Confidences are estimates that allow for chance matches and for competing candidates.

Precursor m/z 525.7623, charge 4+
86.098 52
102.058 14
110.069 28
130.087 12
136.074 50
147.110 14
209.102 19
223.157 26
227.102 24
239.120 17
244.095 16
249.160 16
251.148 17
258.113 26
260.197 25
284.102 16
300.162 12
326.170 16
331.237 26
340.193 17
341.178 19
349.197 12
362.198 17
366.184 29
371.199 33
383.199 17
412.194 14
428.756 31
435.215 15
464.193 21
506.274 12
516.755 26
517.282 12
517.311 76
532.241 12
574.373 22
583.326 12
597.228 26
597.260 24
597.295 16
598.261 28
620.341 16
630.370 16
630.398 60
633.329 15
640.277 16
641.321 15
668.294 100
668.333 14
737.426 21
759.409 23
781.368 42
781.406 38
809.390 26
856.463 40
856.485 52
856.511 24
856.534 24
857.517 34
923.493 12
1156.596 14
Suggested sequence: HIDC(+57.02)AAIYGNEPEIGEALK
Confidence in the match: 0.99
Close rivals: n/a
Calculated mass: 2098.9994 Da | Explained intensity: 39% | Cleavages seen: 11 of 18 | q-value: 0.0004 | From protein: Aldo-keto reductase family 1 member A1 (AKR1A1, P14550) | Protein's organism: Homo sapiens | Measured neutral mass: 2099.020 Da
Fragment ions:
y1+	147.110
y2+	260.197
y3+	331.237
y5+	517.311
y6+	630.370
y8+	856.485
y11+	1156.596
b2+	251.148
b3+	366.184
b6+	668.294
b7+	781.368
y1-NH3+	130.087
a2+	223.157
internal PEIGEA	597.295
imm. L/I	86.098
imm. H	110.069
imm. Y	136.074

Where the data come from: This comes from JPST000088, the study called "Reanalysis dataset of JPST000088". Material from Homo sapiens was analysed. The protease here was trypsin. Tandem mass spectra were obtained on TripleTOF 5600.